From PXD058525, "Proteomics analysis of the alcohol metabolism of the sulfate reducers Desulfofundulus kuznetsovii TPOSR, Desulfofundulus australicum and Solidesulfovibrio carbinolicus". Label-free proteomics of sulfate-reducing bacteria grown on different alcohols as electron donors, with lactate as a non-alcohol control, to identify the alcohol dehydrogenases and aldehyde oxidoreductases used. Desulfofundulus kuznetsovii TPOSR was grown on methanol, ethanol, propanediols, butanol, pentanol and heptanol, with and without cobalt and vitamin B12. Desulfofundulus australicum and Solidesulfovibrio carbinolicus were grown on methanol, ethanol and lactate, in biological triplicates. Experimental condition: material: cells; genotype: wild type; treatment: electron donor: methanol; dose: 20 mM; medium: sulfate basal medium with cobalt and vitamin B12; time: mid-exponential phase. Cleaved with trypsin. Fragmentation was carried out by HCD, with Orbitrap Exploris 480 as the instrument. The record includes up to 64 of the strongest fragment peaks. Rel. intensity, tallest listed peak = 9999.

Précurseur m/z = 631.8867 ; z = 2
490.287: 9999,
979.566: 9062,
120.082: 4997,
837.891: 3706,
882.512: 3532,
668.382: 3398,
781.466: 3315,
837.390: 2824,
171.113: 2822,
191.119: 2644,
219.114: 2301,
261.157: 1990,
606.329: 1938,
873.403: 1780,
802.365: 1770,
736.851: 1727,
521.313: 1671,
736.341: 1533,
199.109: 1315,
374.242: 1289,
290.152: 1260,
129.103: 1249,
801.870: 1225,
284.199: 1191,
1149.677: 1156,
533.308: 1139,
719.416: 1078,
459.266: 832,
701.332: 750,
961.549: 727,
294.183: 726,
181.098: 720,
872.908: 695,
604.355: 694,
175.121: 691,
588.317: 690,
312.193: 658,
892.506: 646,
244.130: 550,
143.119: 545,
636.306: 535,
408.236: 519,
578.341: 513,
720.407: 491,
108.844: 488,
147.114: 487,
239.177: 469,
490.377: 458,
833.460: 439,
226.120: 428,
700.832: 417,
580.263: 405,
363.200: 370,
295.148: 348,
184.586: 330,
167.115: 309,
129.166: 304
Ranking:
* LGLPTLFFINK (prob. 99%)
Modifications: none
Chemical formula: C63H99N13O14
Precursor error: +12.2 ppm
Explained intensity: 63%
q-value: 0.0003
Protein match: Elongation factor G (C3Y92_19550, A0A4P6HPS9)
Residues: 124-134
Precursor neutral mass: 1261.759 Da
Identified fragments: 120.08 = immonium F, 129.10 = y1-H2O, 143.12 = a2, 147.11 = y1, 171.11 = b2, 181.10 = int(PT-H2O), 199.11 = int(PT), 244.13 = y2-NH3, 261.16 = y2, 284.20 = b3, 294.18 = int(LPT-H2O), 295.15 = int(FF), 312.19 = int(LPT), 374.24 = y3, 459.27 = int(PTLF), 490.29 = y8++, 521.31 = y4, 606.33 = int(PTLFF), 668.38 = y5, 719.42 = int(PTLFFI), 781.47 = y6, 882.51 = y7, 961.55 = y8-H2O, 979.57 = y8, 1149.68 = y10